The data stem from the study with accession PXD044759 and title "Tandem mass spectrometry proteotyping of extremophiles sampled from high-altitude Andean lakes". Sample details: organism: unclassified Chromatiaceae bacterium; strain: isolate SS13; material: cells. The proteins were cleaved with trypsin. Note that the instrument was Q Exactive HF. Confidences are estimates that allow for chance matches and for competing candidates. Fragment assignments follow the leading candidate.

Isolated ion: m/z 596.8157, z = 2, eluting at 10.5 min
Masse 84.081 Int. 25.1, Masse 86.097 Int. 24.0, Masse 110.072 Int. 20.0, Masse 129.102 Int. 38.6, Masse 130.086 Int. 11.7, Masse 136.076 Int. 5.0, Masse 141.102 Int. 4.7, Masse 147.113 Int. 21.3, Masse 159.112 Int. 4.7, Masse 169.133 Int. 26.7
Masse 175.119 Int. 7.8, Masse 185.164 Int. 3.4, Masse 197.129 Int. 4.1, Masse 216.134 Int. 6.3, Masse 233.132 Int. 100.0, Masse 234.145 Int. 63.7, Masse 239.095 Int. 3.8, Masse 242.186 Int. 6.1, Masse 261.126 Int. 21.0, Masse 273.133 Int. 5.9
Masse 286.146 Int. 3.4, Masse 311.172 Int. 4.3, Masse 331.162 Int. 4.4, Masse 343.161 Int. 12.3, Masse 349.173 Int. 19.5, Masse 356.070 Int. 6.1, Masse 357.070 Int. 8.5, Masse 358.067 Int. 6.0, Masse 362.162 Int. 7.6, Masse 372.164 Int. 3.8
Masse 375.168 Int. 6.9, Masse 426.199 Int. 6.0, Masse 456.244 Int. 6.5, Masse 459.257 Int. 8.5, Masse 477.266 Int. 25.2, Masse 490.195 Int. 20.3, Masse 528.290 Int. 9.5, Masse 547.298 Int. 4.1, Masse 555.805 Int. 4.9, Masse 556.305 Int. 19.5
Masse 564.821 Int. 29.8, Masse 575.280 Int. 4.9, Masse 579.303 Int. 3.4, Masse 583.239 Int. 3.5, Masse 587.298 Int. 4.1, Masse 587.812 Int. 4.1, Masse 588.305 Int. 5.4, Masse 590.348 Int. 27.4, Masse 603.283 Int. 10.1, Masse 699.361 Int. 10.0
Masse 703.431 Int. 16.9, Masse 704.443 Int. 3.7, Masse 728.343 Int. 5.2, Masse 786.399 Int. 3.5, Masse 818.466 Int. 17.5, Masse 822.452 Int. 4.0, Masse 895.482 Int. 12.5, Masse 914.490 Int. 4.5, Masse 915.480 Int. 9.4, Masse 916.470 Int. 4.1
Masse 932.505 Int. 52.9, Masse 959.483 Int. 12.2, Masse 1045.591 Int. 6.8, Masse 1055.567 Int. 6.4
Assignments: {"y1 +K": 147.11, "y2 +S": 234.15, "y3 +D": 349.17, "y4 +K": 477.27, "y5 +I": 590.35, "y6 +I": 703.43, "y7 +D": 818.47, "y8 +N": 932.51, "y9 +I": 1045.59, "b2 +M[+15.9949]I": 261.13, "b3 +N": 375.17, "b4 +D": 490.20, "b5 +I": 603.28, "b8 +IKD": 959.48, "y1-18": 129.10, "y1-17": 130.09, "y2-18": 216.13, "y3-18": 331.16, "y4-18": 459.26, "y8-18": 914.49, "y8-17": 915.48, "b2-64": 197.13, "b3-64": 311.17, "b4-64": 426.20, "b8-64": 895.48, "a2": 233.13, "precursor-18^2": 587.81, "precursor-17^2": 588.31, "int IK": 242.19, "int IND": 343.16, "int INDI": 456.24, "immonium K-17": 84.08, "immonium L/I": 86.10}
Candidates:
  M[+15.9949]INDIIKDSK (prob. 75%)
  M[+15.9949]INDILKDSK (prob. 20%)
Leucine and isoleucine cannot be told apart here.
Neutral mass: 1191.617 Da